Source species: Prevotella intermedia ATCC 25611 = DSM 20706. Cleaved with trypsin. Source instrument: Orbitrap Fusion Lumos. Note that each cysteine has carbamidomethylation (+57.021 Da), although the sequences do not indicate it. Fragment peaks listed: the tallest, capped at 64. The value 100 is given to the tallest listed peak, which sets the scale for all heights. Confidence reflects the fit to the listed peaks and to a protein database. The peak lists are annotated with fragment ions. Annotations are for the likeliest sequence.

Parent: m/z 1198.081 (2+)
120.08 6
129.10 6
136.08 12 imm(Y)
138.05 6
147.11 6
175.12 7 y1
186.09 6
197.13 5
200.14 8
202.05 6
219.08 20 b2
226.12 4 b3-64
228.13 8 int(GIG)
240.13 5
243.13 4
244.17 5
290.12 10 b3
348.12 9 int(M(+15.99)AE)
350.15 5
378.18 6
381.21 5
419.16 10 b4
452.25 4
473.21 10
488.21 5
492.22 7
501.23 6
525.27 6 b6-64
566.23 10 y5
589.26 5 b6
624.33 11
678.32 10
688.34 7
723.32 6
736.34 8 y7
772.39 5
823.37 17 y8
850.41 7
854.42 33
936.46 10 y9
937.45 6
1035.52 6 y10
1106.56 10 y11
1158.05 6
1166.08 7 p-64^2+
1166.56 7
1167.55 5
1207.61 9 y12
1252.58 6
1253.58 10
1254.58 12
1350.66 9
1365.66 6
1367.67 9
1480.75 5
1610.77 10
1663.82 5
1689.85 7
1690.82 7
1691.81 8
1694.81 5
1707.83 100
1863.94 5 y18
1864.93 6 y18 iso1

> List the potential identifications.
AM(+15.99)AELGIPPYETAVISGIGCSSR (secure, 99%)

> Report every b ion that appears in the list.
b2, b3, b4 and b6.